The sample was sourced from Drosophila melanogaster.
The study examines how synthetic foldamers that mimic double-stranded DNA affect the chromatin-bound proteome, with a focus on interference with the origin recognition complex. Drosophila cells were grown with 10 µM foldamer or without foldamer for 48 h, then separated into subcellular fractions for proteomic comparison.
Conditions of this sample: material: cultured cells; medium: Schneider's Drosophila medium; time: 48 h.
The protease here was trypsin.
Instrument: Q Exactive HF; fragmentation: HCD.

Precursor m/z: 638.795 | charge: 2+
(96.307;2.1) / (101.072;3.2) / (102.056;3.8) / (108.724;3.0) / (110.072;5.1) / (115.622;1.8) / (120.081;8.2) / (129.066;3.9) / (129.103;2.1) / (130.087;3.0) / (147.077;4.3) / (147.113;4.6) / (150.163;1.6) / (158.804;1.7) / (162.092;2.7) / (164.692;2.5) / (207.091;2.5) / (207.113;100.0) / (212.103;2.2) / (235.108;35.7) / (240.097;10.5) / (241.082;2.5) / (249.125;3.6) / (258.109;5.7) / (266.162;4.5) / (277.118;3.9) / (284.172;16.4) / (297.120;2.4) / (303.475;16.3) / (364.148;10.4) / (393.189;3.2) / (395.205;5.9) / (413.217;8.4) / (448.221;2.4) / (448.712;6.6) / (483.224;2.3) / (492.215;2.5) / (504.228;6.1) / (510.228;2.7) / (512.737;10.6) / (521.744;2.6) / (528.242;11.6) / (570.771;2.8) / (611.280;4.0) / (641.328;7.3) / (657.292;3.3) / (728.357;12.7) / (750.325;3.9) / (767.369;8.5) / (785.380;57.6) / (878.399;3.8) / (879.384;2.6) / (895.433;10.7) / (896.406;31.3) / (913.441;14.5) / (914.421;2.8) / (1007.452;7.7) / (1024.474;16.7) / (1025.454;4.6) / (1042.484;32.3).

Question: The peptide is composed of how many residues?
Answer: Peptide length = 11 residues.

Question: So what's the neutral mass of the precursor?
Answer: 1275.575 Da. Working: subtract the proton mass 1.00728 from the m/z, then multiply by 2.

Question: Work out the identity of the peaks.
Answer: 207.113 [a2], 785.380 [y7], 235.108 [b2], 1042.484 [y9], 896.406 [y8-NH3], 1024.474 [y9-H2O], 284.172 [y2], 913.441 [y8], 728.357 [y6], 528.242 [y4], 895.433 [y8-H2O], 512.737 [y9-H2O 2+], 240.097 [int. EQ-H2O], 364.148 [b3], 767.369 [y7-H2O], 413.217 [y3], 120.081 [immonium F], 641.328 [y5], 448.712 [y8-NH3 2+], 395.205 [y3-H2O], 258.109 [int. EQ], 110.072 [immonium H], 1025.454 [y9-NH3], 147.113 [y1], 266.162 [y2-H2O], 277.118 [int. FE], 102.056 [immonium E], 249.125 [int. FE-CO], 393.189 [y7 2+], 101.072 [immonium Q], 130.087 [y1-NH3], 510.228 [y4-H2O], 521.744 [y9 2+], 492.215 [b4], 448.221 [y8-H2O 2+], 129.103 [y1-H2O]

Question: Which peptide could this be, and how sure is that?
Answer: {"SFEQGSLDEHK": "99%"}

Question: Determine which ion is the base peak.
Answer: Peak m/z 207.113 -> a2: the first 2 residues (SF), charge 1+, minus CO.

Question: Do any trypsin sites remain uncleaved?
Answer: None were missed.

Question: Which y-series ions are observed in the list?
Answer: y1, y2, y3, y4, y5, y6, y7, y8 and y9.

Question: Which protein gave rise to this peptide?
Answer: Dipeptidyl peptidase 3 (DppIII, Q9VHR8), residues 342 to 352; it is shared, with other genes numbering 1.